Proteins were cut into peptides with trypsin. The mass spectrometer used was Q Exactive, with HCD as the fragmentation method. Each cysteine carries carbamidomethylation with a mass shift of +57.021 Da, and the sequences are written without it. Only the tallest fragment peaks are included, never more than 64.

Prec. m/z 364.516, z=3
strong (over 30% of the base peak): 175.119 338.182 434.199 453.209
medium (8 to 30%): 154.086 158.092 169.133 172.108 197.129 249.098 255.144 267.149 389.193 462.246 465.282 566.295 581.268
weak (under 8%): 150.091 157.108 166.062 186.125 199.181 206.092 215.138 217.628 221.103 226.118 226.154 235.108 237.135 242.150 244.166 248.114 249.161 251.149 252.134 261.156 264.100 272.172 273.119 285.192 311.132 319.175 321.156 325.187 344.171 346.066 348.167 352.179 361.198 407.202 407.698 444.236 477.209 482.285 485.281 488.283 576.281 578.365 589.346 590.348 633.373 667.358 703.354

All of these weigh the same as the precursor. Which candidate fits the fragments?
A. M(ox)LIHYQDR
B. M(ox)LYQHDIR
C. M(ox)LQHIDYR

The answer is M(ox)LQHIDYR, option C. Compare the matched b and y ions: 2 for A, 1 for B and 6 for C.

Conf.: confident
Marked peaks: 338.182 (y2), 175.119 (y1), 453.209 (y3), 566.295 (y4), 462.246 (b4-CH4SO), 197.129 (b2-CH4SO), 158.092 (y1-NH3), 321.156 (y2-NH3), 407.202 (y6-H2O++), 325.187 (b3-CH4SO), 352.179 (y5++), 251.149 (int. HI), 703.354 (y5), 242.150 (int. LQ), 407.698 (y6-NH3++), 157.108 (y1-H2O)